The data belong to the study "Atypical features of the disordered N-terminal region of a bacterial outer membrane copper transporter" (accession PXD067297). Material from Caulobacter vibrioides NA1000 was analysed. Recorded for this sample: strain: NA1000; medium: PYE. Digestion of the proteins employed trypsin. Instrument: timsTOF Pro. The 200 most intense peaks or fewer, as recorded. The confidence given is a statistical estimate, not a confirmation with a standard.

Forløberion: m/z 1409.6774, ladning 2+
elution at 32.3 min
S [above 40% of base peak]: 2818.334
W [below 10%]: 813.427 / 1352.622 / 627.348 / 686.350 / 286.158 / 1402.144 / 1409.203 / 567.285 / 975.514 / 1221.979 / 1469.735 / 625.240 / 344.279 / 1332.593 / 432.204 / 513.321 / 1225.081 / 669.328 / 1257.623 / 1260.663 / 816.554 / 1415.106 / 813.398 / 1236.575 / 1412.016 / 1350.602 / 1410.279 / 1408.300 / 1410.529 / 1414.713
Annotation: 513.321 [y4], 627.348 [y5], 669.328 [b8-NH3], 686.350 [b8], 975.514 [y8], 1236.575 [b13], 1257.623 [y11], 1332.593 [b14-H2O], 1350.602 [b14], 2818.334 [precursor]
Putative IDs:
* SNAVVGSAGGC(cam)YLNPNPQGYGQNPQLR [about even]
Observed mass: 2817.340 Da